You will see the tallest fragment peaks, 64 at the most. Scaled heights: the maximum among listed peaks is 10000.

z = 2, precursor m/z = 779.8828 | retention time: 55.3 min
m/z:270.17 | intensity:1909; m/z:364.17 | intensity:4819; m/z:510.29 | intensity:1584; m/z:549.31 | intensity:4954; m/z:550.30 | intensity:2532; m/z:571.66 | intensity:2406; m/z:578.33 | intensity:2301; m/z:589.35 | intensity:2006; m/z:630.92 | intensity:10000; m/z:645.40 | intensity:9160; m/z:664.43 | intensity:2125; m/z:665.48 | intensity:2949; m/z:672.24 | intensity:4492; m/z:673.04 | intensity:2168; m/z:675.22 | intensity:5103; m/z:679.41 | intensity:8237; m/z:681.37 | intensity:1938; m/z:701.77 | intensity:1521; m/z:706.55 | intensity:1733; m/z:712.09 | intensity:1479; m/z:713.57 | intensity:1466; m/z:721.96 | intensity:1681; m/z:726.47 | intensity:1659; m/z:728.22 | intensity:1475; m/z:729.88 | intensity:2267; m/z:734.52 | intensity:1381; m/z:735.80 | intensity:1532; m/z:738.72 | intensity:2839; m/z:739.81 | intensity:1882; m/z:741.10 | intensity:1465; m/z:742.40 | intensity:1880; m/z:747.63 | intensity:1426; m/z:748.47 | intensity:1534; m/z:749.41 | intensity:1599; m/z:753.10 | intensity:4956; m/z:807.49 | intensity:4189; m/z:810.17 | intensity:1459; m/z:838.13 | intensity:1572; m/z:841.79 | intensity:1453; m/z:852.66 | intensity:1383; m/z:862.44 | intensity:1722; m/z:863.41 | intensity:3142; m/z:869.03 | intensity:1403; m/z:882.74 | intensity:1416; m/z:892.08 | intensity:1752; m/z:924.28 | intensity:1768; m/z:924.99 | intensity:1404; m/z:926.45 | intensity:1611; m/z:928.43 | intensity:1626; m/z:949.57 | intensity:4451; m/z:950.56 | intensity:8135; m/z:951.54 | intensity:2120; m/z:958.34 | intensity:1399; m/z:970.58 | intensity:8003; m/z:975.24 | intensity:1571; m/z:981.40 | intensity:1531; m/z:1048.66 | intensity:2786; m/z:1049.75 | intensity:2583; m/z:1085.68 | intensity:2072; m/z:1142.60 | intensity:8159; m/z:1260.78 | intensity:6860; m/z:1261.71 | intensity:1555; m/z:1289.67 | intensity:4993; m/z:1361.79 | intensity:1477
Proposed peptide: (fo)-QIFGDYKTTIC(cam)GK, probability 0.85; or other, probability 0.15
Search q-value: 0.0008 | Observed mass: 1557.751 Da
Ion assignments:
645.40	y11(2+)
679.41	y6
1142.60	y10
970.58	y8
1289.67	y11
364.17	y3
807.49	y7
863.41	b7-17
578.33	y5
1085.68	y9
589.35	b5
270.17	b2
862.44	b7-18
981.40	b8

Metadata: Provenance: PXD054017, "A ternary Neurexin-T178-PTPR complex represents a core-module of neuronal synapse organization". The study covers Mus musculus and Rattus norvegicus. Conditions of this sample: material: brain membrane fraction; treatment: affinity purification with anti-GBRG2; method: Orbitrap Elite, CID top10. The enzyme used for digestion was trypsin. For these spectra the fragmentation method was CID. MS2 resolution: low (0.5 m/z tolerance).